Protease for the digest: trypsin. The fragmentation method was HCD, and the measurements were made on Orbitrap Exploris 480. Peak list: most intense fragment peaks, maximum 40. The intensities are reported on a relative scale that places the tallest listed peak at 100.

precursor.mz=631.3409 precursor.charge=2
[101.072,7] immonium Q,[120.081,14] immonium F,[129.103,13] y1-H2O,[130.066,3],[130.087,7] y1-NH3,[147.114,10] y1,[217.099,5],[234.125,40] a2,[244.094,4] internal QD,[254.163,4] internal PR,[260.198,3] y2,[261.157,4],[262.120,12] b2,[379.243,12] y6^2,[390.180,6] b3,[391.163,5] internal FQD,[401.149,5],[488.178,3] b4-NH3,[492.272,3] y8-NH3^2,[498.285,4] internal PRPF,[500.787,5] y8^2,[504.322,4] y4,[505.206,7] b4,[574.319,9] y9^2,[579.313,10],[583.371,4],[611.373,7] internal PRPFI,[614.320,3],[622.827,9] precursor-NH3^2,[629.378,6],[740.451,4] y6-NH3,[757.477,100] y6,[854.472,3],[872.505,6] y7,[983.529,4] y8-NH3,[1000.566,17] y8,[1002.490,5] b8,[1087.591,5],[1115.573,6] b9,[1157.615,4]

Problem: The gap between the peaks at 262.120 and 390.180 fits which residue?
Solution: The spacing comes out at 128.060. That corresponds to glutamine (Q), residue mass 128.059.

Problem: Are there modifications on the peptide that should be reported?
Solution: No, nothing to report.

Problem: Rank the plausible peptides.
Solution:
- NFQDPRPFIK (99%)

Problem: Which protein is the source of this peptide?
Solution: 4Fe-4S ferredoxin (C3Y92_18550, A0A4P6HSM4, Solidesulfovibrio carbinolicus), residues 171 to 180.

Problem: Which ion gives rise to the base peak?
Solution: The peak at m/z 757.477 belongs to y6, i.e. the last 6 residues (PRPFIK), charge 1+.

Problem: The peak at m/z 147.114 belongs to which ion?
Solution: The ion at m/z 147.114 is y1, corresponding to the last residue (K), charge 1+.